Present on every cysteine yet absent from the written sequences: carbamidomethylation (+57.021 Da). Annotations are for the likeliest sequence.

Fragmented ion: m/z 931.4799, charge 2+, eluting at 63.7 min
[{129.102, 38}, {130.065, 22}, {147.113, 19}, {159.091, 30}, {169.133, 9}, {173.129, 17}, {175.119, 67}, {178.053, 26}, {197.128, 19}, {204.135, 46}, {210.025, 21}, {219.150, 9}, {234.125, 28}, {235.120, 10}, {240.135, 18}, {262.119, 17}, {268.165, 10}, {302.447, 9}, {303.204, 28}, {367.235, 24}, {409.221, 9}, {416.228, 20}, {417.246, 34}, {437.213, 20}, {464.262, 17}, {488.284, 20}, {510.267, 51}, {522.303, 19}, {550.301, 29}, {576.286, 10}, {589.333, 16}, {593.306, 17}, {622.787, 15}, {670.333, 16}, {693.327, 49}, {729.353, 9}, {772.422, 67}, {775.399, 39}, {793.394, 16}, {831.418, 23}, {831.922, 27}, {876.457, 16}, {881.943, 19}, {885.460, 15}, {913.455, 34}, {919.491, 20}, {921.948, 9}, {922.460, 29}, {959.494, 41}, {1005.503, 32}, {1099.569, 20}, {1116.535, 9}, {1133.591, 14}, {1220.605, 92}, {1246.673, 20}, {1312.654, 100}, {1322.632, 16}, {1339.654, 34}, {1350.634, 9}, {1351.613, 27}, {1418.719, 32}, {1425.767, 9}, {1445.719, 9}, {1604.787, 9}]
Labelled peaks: y1 +K = 147.113 | y2 +G = 204.135 | y3 +V = 303.204 | y4 +N = 417.246 | y5 +A = 488.284 | y6 +T = 589.333 | y7 +W = 775.399 | y8 +T = 876.457 | y9 +E = 1005.503 | y10 +K = 1133.591 | y11 +L = 1246.673 | y13 +GN[Deamidated] = 1418.719 | y14 +W = 1604.787 | y15++ +G = 831.418 | y16++ +T = 881.943 | b7 = 729.353 | b13 = 1445.719 | y1-H2O = 129.102 | b3-H2O = 240.135 | a2 = 173.129 | p-H2O++ = 922.460 | imm(W) = 159.091 | y15++ iso1 = 831.922
Candidates, best first: {"VTGWGN[Deamidated]LKETWTANVGK": "98%"}
Theoretical neutral mass: 1860.9370 Da | Mass error: +4.4 ppm | Explained intensity: 34% | Bonds covered: 15 of 16 | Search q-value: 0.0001 | Organism: Homo sapiens | Observed mass: 1860.945 Da

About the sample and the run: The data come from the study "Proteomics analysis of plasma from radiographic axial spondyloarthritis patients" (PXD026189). Species: Homo sapiens. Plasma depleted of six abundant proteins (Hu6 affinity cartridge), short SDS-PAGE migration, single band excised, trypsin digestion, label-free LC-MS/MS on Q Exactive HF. Sample conditions: material: depleted plasma; treatment: adalimumab; clinical group: axial spondyloarthritis, non-responder. The digestion used trypsin. Spectrometer: Q Exactive HF.